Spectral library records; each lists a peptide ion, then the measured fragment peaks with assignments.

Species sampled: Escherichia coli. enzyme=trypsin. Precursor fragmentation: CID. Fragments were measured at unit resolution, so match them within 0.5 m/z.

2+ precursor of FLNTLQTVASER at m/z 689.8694
- mz[1119.6]=101 [y10 isotope]
- mz[1118.6]=338 [y10]
- mz[1005.5]=71 [y9 isotope]
- mz[1004.5]=177 [y9]
- mz[989.5]=65 [b9 isotope]
- mz[988.6]=170 [b9]
- mz[971.5]=68
- mz[970.5]=123 [b9-H2O]
- mz[948.7]=57
- mz[918.5]=45 [b8 isotope]
- mz[917.6]=124 [b8]
- mz[904.6]=73 [y8 isotope]
- mz[903.5]=281 [y8]
- mz[900.5]=116
- mz[899.4]=135
- mz[892.5]=80
- mz[861.1]=45
- mz[842.1]=44
- mz[818.5]=53 [b7]
- mz[801.4]=56 [b7-NH3]
- mz[791.4]=273 [y7 isotope]
- mz[790.4]=1000 [y7]
- mz[773.3]=63
- mz[772.4]=74 [y7-H2O]
- mz[770.4]=52
- mz[764.3]=46
- mz[717.4]=128 [b6]
- mz[700.3]=60 [b6-NH3]
- mz[699.4]=57 [b6-H2O]
- mz[683.4]=64
- mz[681.4]=475
- mz[680.8]=585 [prec-H2O++]
- mz[677.9]=76
- mz[674.8]=48
- mz[673.6]=56
- mz[672.4]=196
- mz[671.6]=163
- mz[668.3]=55
- mz[665.4]=103
- mz[663.3]=98 [y6 isotope]
- mz[662.3]=442 [y6]
- mz[657.4]=45
- mz[637.1]=134
- mz[609.3]=58
- mz[590.3]=67 [b5 isotope]
- mz[589.3]=270 [b5]
- mz[572.2]=139
- mz[571.3]=245 [b5-H2O]
- mz[562.3]=50 [y5 isotope]
- mz[561.3]=242 [y5]
- mz[560.4]=73
- mz[559.4]=541
- mz[551.7]=44
- mz[550.8]=90 [y10-H2O++]
- mz[541.2]=103
- mz[502.3]=49
- mz[476.2]=108 [b4]
- mz[470.2]=52
- mz[463.2]=57 [y4 isotope]
- mz[462.2]=424 [y4]
- mz[458.2]=51 [b4-H2O]
- mz[391.2]=351 [y3]
- mz[375.2]=45 [b3]
- mz[233.2]=53 [a2]
Confidence: very high, 99%

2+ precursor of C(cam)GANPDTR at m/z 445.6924
- mz[673.3]=45 [y6]
- mz[652.3]=48
- mz[616.3]=47 [b6 isotope]
- mz[615.2]=191 [b6]
- mz[603.3]=29 [y5 isotope]
- mz[602.3]=117 [y5]
- mz[586.3]=30
- mz[547.2]=20
- mz[489.2]=52 [y4 isotope]
- mz[488.2]=213 [y4]
- mz[440.9]=19
- mz[440.2]=26
- mz[439.3]=77
- mz[437.2]=237
- mz[436.5]=285
- mz[433.5]=55
- mz[431.4]=19
- mz[430.1]=806
- mz[429.1]=1000
- mz[428.2]=274
- mz[427.4]=156
- mz[424.3]=19
- mz[423.6]=61
- mz[419.8]=20
- mz[418.9]=42
- mz[416.1]=27
- mz[415.2]=59
- mz[414.0]=37
- mz[413.1]=100
- mz[412.5]=69
- mz[411.2]=53
- mz[410.1]=54
- mz[404.1]=54
- mz[403.2]=136 [b4]
- mz[402.2]=65
- mz[401.1]=19
- mz[400.1]=19
- mz[395.2]=39
- mz[394.1]=25
- mz[393.1]=44
- mz[391.6]=38
- mz[388.5]=19
- mz[387.4]=21
- mz[386.2]=43 [b4-NH3]
- mz[382.3]=27
- mz[381.3]=30
- mz[375.1]=27 [a4]
- mz[374.1]=20
- mz[359.0]=21
- mz[358.1]=33
- mz[344.0]=21
- mz[343.0]=85
- mz[342.0]=131
- mz[341.0]=131
- mz[338.2]=20
- mz[289.1]=93 [b3]
- mz[277.2]=23
- mz[276.2]=243 [y2]
- mz[272.1]=29
- mz[271.2]=35 [b3-H2O]
- mz[239.1]=29
- mz[218.1]=37 [b2]
- mz[175.2]=67 [y1]
- mz[158.1]=19
Confidence: very high, 99%

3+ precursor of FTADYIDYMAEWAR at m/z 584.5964
- mz[1320.6]=78 [b11]
- mz[1120.5]=140 [b9]
- mz[990.4]=203 [b8 isotope]
- mz[989.4]=423 [b8]
- mz[826.3]=168 [b7]
- mz[789.5]=196 [b13++]
- mz[763.3]=100 [y6]
- mz[753.9]=141 [b12++]
- mz[718.2]=84
- mz[712.2]=77 [b6 isotope]
- mz[711.3]=191 [b6]
- mz[661.0]=202 [b11++]
- mz[633.3]=139 [y5 isotope]
- mz[632.3]=660 [y5]
- mz[610.2]=84
- mz[598.3]=108 [b5]
- mz[596.8]=100
- mz[596.2]=194 [b10++]
- mz[578.8]=72 [prec-H2O+++]
- mz[576.5]=92
- mz[575.5]=544
- mz[573.3]=100
- mz[572.6]=164
- mz[570.4]=197
- mz[569.4]=102
- mz[568.2]=178
- mz[567.1]=831
- mz[566.3]=1000
- mz[565.0]=75
- mz[563.0]=139
- mz[562.2]=182 [y4 isotope]
- mz[561.2]=575 [y4]
- mz[560.6]=150 [b9++]
- mz[557.3]=146
- mz[556.2]=299
- mz[555.0]=106
- mz[549.2]=212
- mz[547.2]=77
- mz[541.3]=130
- mz[540.3]=140
- mz[539.2]=99
- mz[538.3]=103
- mz[528.1]=82
- mz[522.3]=103
- mz[521.3]=185 [y8++]
- mz[519.5]=81
- mz[514.3]=71
- mz[513.4]=114
- mz[501.1]=76
- mz[499.1]=80
- mz[496.2]=68
- mz[495.2]=154 [b8++]
- mz[485.2]=69
- mz[471.2]=84
- mz[464.5]=82
- mz[463.6]=69 [y7++]
- mz[453.1]=70
- mz[433.1]=152
- mz[432.2]=355 [y3]
- mz[382.3]=90 [y6++]
- mz[316.8]=135 [y5++]
- mz[272.1]=77
- mz[255.1]=101
- mz[246.2]=74 [y2]
Confidence: very high, 99%

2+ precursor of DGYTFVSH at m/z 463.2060
- mz[760.4]=33
- mz[759.4]=22
- mz[754.3]=37 [y6 isotope]
- mz[753.3]=89 [y6]
- mz[726.3]=14
- mz[724.4]=33
- mz[683.3]=41 [b6]
- mz[665.3]=28 [b6-H2O]
- mz[647.3]=29
- mz[646.3]=16
- mz[640.3]=20
- mz[618.3]=28
- mz[611.3]=15
- mz[591.3]=232 [y5 isotope]
- mz[590.3]=685 [y5]
- mz[584.1]=42 [b5]
- mz[567.3]=21 [b5-H2O isotope]
- mz[566.3]=92 [b5-H2O]
- mz[548.2]=21
- mz[490.2]=74 [y4 isotope]
- mz[489.2]=335 [y4]
- mz[457.7]=14
- mz[454.4]=1000 [prec-H2O++]
- mz[453.5]=21
- mz[451.5]=13
- mz[449.6]=22
- mz[448.3]=15
- mz[446.4]=14
- mz[445.4]=243
- mz[441.7]=31
- mz[438.2]=53 [b4 isotope]
- mz[437.1]=172 [b4]
- mz[427.3]=13
- mz[420.1]=16 [b4-H2O isotope]
- mz[419.1]=81 [b4-H2O]
- mz[406.1]=15
- mz[396.9]=24
- mz[391.0]=14
- mz[390.3]=18
- mz[380.8]=18
- mz[380.2]=16
- mz[377.8]=30
- mz[377.2]=104 [y6++]
- mz[370.9]=20
- mz[363.3]=24
- mz[362.5]=18
- mz[343.1]=19
- mz[342.1]=128 [y3]
- mz[337.1]=40
- mz[336.1]=285 [b3]
- mz[318.0]=26
- mz[314.4]=27
- mz[308.1]=32 [a3]
- mz[300.5]=46
- mz[292.1]=14
- mz[291.1]=81
- mz[290.1]=21
- mz[245.1]=14
- mz[244.1]=15
- mz[243.1]=79 [y2]
- mz[201.1]=13
- mz[173.1]=28 [b2]
- mz[156.1]=14
- mz[136.1]=54 [immonium Y]
Confidence: very high, 99%

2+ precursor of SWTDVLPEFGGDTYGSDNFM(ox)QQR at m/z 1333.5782
- mz[1965.9]=519 [y17 isotope]
- mz[1964.8]=1000 [y17]
- mz[1947.9]=58
- mz[1946.9]=54 [y17-H2O]
- mz[1901.7]=26
- mz[1900.8]=48
- mz[1867.8]=22 [y16]
- mz[1828.8]=32 [b17 isotope]
- mz[1827.9]=35 [b17]
- mz[1739.8]=45 [y15 isotope]
- mz[1738.7]=126 [y15]
- mz[1592.6]=112 [y14 isotope]
- mz[1591.7]=213 [y14]
- mz[1568.7]=71 [b14]
- mz[1550.7]=46 [b14-H2O]
- mz[1535.6]=25 [y13 isotope]
- mz[1534.6]=60 [y13]
- mz[1477.6]=46 [y12]
- mz[1405.7]=43 [b13]
- mz[1363.7]=38 [y11 isotope]
- mz[1362.6]=131 [y11]
- mz[1315.7]=40
- mz[1304.6]=36 [b12]
- mz[1301.8]=61
- mz[1300.9]=22
- mz[1298.6]=25
- mz[1293.7]=32
- mz[1292.6]=21
- mz[1262.5]=24 [y10 isotope]
- mz[1261.5]=90 [y10]
- mz[1197.3]=82 [y21++]
- mz[1188.3]=24
- mz[1181.1]=26
- mz[1146.7]=34 [y20++]
- mz[1099.4]=71 [y9 isotope]
- mz[1098.5]=310 [y9]
- mz[1088.9]=31 [y19++]
- mz[1080.4]=28
- mz[1075.5]=82 [b9]
- mz[1057.4]=33
- mz[1041.4]=76 [y8]
- mz[1039.6]=354 [y18++]
- mz[1035.5]=24
- mz[1034.5]=43
- mz[1030.7]=43
- mz[1007.6]=27
- mz[984.7]=25
- mz[984.0]=42
- mz[983.1]=454 [y17++]
- mz[974.1]=78
- mz[954.3]=28 [y7]
- mz[951.1]=59
- mz[928.4]=30 [b8]
- mz[910.4]=23 [b8-H2O]
- mz[840.3]=21 [y6 isotope]
- mz[839.3]=83 [y6]
- mz[775.3]=31
- mz[702.4]=67 [b6]
- mz[684.3]=126 [b6-H2O]
- mz[603.2]=52
- mz[589.3]=35 [b5]
- mz[571.3]=67 [b5-H2O]
- mz[472.2]=24 [b4-H2O]
- mz[455.2]=24
Confidence: very high, 99%